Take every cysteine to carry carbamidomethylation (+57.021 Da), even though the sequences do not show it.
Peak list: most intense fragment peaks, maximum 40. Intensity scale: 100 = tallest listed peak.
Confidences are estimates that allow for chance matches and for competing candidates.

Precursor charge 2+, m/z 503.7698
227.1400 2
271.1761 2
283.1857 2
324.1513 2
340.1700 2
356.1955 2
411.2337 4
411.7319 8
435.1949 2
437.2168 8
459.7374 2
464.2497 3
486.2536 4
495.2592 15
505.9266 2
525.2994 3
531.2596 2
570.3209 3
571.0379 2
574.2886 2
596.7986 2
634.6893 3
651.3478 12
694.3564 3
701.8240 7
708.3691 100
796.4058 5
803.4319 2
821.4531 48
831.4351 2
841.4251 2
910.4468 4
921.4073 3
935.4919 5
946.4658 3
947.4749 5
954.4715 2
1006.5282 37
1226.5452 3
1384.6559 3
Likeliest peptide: ANIGK[+86.0368]FDR (good, 90%)
PTMs: hydroxyisobutyrylation on K5
Calculated mass: 1005.5243 Da
Precursor error: +0.7 ppm
Intensity explained: 74%
Cleavages seen: 5 of 7
From protein: Thiopurine S-methyltransferase (Tpmt, O55060)
Organism: Mus musculus
Measured neutral mass: 1005.525 Da
Stretches of unproven order: F6-R8
Peak labels:
227.1400 2 none
271.1761 2 a3
283.1857 2 none
324.1513 2 none
340.1700 2 none
356.1955 2 b4
411.2337 4 y6^2
411.7319 8 none
435.1949 2 none
437.2168 8 y3
459.7374 2 y7-NH3^2
464.2497 3 none
486.2536 4 none
495.2592 15 parent-NH3^2
505.9266 2 none
525.2994 3 none
531.2596 2 none
570.3209 3 b5
571.0379 2 none
574.2886 2 none
596.7986 2 none
634.6893 3 none
651.3478 12 y4
694.3564 3 none
701.8240 7 none
708.3691 100 y5
796.4058 5 none
803.4319 2 y6-H2O
821.4531 48 y6
831.4351 2 none
841.4251 2 none
910.4468 4 none
921.4073 3 none
935.4919 5 y7
946.4658 3 none
947.4749 5 none
954.4715 2 none
1006.5282 37 parent
1226.5452 3 none
1384.6559 3 none

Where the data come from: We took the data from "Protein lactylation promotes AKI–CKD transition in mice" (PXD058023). The sample under study is from Mus musculus. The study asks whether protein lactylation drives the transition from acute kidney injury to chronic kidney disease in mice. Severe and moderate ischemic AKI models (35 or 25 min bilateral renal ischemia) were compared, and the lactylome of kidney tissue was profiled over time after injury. Sample details: material: kidney. The digestion used trypsin. Instrument: timsTOF Pro. These are deconvoluted peaks, so an ion of higher charge, the precursor included, can appear at its 1+ m/z.